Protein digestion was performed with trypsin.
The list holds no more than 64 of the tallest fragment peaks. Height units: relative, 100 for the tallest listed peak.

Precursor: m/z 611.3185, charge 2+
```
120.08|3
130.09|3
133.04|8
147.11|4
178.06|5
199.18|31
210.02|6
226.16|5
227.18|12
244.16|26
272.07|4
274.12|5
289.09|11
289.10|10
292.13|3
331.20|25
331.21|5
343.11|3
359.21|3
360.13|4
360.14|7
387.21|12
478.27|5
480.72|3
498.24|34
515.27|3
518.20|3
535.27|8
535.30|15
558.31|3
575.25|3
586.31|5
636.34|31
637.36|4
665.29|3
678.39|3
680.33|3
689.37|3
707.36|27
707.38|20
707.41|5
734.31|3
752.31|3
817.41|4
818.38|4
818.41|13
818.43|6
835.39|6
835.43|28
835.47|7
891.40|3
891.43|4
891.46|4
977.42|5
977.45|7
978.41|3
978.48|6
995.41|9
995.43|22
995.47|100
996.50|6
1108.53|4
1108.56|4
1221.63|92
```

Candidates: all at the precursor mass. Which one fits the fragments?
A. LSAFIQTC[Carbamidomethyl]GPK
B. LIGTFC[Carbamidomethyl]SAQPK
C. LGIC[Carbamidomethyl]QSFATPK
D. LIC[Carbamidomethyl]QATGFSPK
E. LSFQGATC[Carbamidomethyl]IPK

Select D (LIC[Carbamidomethyl]QATGFSPK).

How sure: confident
Marked peaks: {"244.16": "y2", "331.20": "y3", "478.27": "y4", "535.30": "y5", "636.34": "y6", "707.36": "y7", "835.43": "y8", "995.47": "y9", "498.24": "y9++", "1108.56": "y10", "227.18": "b2", "387.21": "b3", "515.27": "b4", "586.31": "b5", "891.43": "b8", "978.48": "b9", "130.09": "y1-NH3", "226.16": "y2-H2O", "689.37": "y7-H2O", "817.41": "y8-H2O", "818.41": "y8-NH3", "977.45": "y9-H2O", "199.18": "a2", "359.21": "a3", "558.31": "a5", "1221.63": "parent", "274.12": "internal-IC[Carbamidomethyl]", "292.13": "internal-GFS", "120.08": "immonium F", "133.04": "immonium C(cam)"}